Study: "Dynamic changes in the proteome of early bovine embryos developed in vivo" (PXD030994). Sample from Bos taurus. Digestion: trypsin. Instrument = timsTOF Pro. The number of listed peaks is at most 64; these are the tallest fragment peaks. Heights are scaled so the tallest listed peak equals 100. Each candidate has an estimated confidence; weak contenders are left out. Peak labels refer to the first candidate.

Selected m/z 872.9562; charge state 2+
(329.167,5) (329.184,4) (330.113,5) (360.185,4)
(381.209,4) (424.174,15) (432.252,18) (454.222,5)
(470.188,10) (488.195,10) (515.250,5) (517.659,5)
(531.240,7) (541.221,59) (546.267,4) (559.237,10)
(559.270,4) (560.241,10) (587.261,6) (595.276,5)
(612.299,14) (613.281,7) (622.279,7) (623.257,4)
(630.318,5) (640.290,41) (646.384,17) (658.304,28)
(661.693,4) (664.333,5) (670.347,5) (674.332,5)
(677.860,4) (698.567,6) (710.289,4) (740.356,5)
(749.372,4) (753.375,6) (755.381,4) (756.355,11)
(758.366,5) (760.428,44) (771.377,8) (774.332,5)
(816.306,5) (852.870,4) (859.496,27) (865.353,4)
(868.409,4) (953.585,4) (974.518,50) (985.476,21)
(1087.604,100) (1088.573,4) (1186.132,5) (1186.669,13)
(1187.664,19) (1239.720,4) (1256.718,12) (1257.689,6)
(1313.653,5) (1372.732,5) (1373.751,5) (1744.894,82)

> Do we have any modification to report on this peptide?
Nope.

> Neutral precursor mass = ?
1743.898 Da. Working: subtract the proton mass 1.00728 from the m/z, then multiply by 2.

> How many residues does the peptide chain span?
Peptide length = 17 residues.

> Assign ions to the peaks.
ion	m/z
y4	432.25
y6 +LT	646.38
y7 +N	760.43
y8 +V	859.50
y9 +D	974.52
y10 +L	1087.60
y11 +V	1186.67
y12 +A	1257.69
y13 +D	1372.73
b5	488.20
b6 +A	559.24
b7 +V	658.30
b8 +L	771.38
b10 +DV	985.48
b13 +NLT	1313.65
y13-H2O 2+	677.86
b5-H2O	470.19
b6-H2O	541.22
b7-H2O	640.29
b8-H2O	753.38
b9-H2O	868.41
a6	531.24
parent	1744.89
y11 13C	1187.66

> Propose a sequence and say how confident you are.
EGSVDAVLDVNLTGTVR, very strong, 99%

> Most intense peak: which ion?
Identity of m/z 1087.604: y10 - the last 10 residues (LDVNLTGTVR), charge 1+.

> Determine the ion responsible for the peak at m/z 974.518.
m/z: 974.518 | Ion: y9 | Description: the last 9 residues (DVNLTGTVR), charge 1+

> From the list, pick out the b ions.
b5, b6, b7, b8, b10 and b13.

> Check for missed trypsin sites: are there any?
Count: 0.